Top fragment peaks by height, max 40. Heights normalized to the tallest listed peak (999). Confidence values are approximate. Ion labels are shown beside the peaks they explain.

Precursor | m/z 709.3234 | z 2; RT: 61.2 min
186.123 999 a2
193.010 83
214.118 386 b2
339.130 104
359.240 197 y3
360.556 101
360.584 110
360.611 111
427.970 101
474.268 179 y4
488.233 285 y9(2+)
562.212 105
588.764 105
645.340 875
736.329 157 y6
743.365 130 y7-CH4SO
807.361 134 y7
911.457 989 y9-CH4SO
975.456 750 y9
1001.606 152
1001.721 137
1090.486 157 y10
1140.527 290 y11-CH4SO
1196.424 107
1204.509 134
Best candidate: NVNDPAAM[+15.9949]DDALR [99%]
Mods: oxidation on M8
Elemental formula: C56H92N18O23S
Precursor error: +1.3 ppm
Share of listed intensity explained: 68%
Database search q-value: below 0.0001
Protein match: Probable molybdenum cofactor guanylyltransferase (mobBA, Q8KCT0)
Location: 354-366
Residues the ladder does not order: N1-V2, P5-A6, M8-D9, A11-R13

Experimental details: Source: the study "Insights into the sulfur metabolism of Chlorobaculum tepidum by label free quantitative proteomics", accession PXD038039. Organism(s): Chlorobaculum tepidum TLS. Experimental condition: material: whole cell lysate; time: 40 hours post incubation. The sample was digested using trypsin. Ion dissociation was performed by HCD.